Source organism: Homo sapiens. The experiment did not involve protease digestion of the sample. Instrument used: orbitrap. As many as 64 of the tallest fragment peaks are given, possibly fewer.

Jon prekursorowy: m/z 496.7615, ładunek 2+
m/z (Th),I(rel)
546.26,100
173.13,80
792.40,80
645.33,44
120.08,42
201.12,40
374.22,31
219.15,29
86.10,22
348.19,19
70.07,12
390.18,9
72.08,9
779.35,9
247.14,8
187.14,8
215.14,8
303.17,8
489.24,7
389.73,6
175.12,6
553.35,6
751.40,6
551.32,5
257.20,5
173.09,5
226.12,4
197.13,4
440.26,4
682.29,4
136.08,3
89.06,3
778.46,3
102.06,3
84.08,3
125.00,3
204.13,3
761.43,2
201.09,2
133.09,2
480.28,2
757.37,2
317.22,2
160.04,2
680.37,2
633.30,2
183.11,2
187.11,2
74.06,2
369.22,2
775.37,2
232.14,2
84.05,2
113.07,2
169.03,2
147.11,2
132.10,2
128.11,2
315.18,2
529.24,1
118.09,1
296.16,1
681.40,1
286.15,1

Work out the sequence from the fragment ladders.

Converting the precursor at m/z 496.7615 (2+) to neutral mass gives 991.508 Da.

y-ion series, C-terminus onward, starting at 19.018 (water plus a proton):
y1 175.12: +156.10 = R
y2 232.14: +57.02 = G
y4 374.22: +142.08 = a gap consistent with A + A
y5 489.24: +115.02 = D
y6 546.26: +57.02 = G
y7 645.33: +99.07 = V
y8 792.40: +147.07 = F
What remains between the final y ion and the whole peptide (MH+)? 200.12 = possibly L/I + S, or T + V (order not shown)

b ladder, read from the N-terminal end, beginning with a proton (1.007):
b2 201.12: +200.11 = possibly L/I + S, or T + V (order not shown)
b3 348.19: +147.07 = F

What the steps support is [200.11]FVGD[142.08]GR; they leave the rest open.

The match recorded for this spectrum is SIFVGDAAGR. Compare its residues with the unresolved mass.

- SI: calculated 200.116, observed 200.11
- AA: calculated 142.074, observed 142.08
The whole peptide comes to 991.509 Da, against 991.508 measured.

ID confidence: 0.99
Peaks accounted for: 546.26 y6 | 173.13 a2 | 792.40 y8 | 645.33 y7 | 120.08 imm. F | 201.12 b2 | 374.22 y4 | 219.15 FV-28 internal | 86.10 imm. L/I | 348.19 b3 | 72.08 imm. V | 247.14 FV internal | 489.24 y5 | 175.12 y1 | 183.11 b2-18 | 775.37 y8-17 | 232.14 y2 | 529.24 y6-17 | 286.15 y3-17